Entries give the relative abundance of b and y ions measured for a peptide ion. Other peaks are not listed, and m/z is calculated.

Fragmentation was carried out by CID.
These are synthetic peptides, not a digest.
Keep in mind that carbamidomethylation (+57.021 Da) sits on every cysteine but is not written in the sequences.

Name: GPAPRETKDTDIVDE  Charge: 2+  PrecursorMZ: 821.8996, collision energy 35
263.09: 1.0% [y_2];
362.16: 1.0% [y_3];
475.24: 2.0% [y_4];
476.75: 2.0% [b_9^2];
479.27: 1.0% [b_5];
518.25: 1.0% [y_9^2];
527.27: 4.0% [b_10^2];
582.77: 1.0% [y_10^2];
584.78: 19.0% [b_11^2];
590.27: 1.0% [y_5];
608.32: 5.0% [b_6];
641.33: 36.0% [b_12^2];
691.31: 59.0% [y_6];
709.36: 17.0% [b_7];
744.86: 3.0% [y_13^2];
748.37: 100.0% [b_14^2];
837.46: 12.0% [b_8];
934.44: 3.0% [y_8];
952.48: 17.0% [b_9];
1035.48: 5.0% [y_9];
1053.53: 5.0% [b_10];
1168.56: 14.0% [b_11];
1281.64: 6.0% [b_12];
1417.68: 2.0% [y_12]

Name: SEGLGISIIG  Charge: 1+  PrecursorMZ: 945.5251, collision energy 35
387.19: 3.2% [b_4];
444.21: 4.8% [b_5];
502.32: 3.2% [y_5];
557.29: 32.3% [b_6];
559.34: 6.5% [y_6];
644.33: 16.1% [b_7];
672.43: 3.2% [y_7];
729.45: 33.9% [y_8];
757.41: 88.7% [b_8];
870.49: 100.0% [b_9]

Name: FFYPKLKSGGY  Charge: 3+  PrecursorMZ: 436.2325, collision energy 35
182.08: 3.0% [y_1];
295.14: 10.0% [b_2];
296.12: 2.0% [y_3];
312.67: 3.0% [y_6^2];
342.18: 2.0% [b_5^2];
376.72: 6.0% [y_7^2];
425.25: 15.0% [y_8^2];
458.21: 1.0% [b_3];
506.29: 2.0% [b_8^2];
506.78: 100.0% [y_9^2];
511.25: 3.0% [y_5];
563.31: 2.0% [b_10^2];
580.31: 42.0% [y_10^2];
624.34: 5.0% [y_6];
849.48: 3.0% [y_8]